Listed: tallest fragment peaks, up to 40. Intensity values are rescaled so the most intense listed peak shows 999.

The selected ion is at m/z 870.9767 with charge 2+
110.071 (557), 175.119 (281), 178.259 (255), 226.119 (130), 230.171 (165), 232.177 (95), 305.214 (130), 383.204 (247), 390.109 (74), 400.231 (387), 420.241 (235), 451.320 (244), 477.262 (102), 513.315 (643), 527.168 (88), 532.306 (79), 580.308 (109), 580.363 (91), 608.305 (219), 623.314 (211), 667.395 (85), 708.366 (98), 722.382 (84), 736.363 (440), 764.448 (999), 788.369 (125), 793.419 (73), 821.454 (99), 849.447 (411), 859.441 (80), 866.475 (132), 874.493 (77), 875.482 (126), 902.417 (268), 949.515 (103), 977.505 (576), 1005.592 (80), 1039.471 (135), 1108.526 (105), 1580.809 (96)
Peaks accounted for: {"226.12": "QP internal", "305.21": "cleaved tag", "420.24": "b1", "451.32": "y1", "477.26": "b2", "580.31": "a3", "580.36": "y2", "608.31": "b3", "667.40": "y3", "708.37": "a4", "736.36": "b4", "764.45": "y4", "821.45": "a5", "849.45": "b5", "874.49": "y5-H2O", "875.48": "y5-NH3", "949.52": "a6", "977.51": "b6", "1005.59": "y6"}
Best match: [TMTpro]-DGMQLQPSEK[TMTpro]
Probability: 99%
Next best: n/a
Chemical formula: C62[13C]14H127N15[15N]4O24S
Monoisotopic mass: 1739.9373 Da
Error: +0.9 ppm
Bonds covered: 9 of 9
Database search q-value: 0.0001
Probably mixed in: [TMTpro]-GTC[Carbamidomethyl]VAAEDQRPINYC[Carbamidomethyl]ETGLHNC[Carbamidomethyl]DIPQR, charge 4, m/z 870.41; its peaks: y1 175.12, y3 400.23, y4 513.32, b3 623.31, b4 722.38, y6 788.37, b5 793.42, y7 902.42, y8 1039.47, b8 1108.53

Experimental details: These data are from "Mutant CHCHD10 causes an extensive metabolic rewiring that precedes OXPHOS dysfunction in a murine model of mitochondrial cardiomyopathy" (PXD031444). Species of origin: Mus musculus. The sample: material: heart. Digestion enzyme: trypsin. The spectra come from Orbitrap Fusion Lumos, and fragmentation was by HCD.